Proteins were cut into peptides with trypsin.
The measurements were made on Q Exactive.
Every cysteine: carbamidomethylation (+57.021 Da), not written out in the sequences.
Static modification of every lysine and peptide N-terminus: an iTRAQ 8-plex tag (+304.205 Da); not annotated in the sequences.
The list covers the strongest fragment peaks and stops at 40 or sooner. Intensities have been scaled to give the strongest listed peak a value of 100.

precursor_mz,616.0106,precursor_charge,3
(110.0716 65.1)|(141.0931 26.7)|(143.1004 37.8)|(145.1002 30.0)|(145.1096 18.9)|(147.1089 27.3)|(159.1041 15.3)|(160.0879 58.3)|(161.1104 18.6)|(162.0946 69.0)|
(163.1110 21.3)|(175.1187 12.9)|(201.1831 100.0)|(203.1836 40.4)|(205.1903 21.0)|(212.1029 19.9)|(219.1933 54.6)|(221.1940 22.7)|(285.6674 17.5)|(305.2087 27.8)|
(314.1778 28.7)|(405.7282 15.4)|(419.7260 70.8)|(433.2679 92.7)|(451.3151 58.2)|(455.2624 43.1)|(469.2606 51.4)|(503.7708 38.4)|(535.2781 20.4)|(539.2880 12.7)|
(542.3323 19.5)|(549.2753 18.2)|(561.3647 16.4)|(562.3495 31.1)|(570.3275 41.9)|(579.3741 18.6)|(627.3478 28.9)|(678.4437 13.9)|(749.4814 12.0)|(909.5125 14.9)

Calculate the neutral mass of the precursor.
A neutral mass of 1845.010 Da follows from (m/z − 1.00728) × 3.

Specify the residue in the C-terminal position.
Residue: lysine (K).

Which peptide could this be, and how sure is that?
{"QHGPNVCAVQK": "99%"}

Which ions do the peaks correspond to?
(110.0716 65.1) immonium H|(141.0931 26.7) ?|(143.1004 37.8) ?|(145.1002 30.0) ?|(145.1096 18.9) ?|(147.1089 27.3) ?|(159.1041 15.3) ?|(160.0879 58.3) ?|(161.1104 18.6) ?|(162.0946 69.0) ?|
(163.1110 21.3) ?|(175.1187 12.9) ?|(201.1831 100.0) ?|(203.1836 40.4) ?|(205.1903 21.0) ?|(212.1029 19.9) int(PN)|(219.1933 54.6) ?|(221.1940 22.7) ?|(285.6674 17.5) b2^2|(305.2087 27.8) whole tag|
(314.1778 28.7) b3^2|(405.7282 15.4) ?|(419.7260 70.8) b5^2|(433.2679 92.7) b1|(451.3151 58.2) y1|(455.2624 43.1) y5^2|(469.2606 51.4) b6^2|(503.7708 38.4) ?|(535.2781 20.4) ?|(539.2880 12.7) ?|
(542.3323 19.5) a2|(549.2753 18.2) b7^2|(561.3647 16.4) y2-H2O|(562.3495 31.1) y2-NH3|(570.3275 41.9) b2|(579.3741 18.6) y2|(627.3478 28.9) b3|(678.4437 13.9) y3|(749.4814 12.0) y4|(909.5125 14.9) y5

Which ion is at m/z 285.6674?
The peak at m/z 285.6674 belongs to b2^2, i.e. the first 2 residues (QH), charge 2+.

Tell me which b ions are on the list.
b1, b2, b3, b5, b6 and b7.

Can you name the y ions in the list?
y1, y2, y3, y4 and y5.

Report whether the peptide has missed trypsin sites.
No.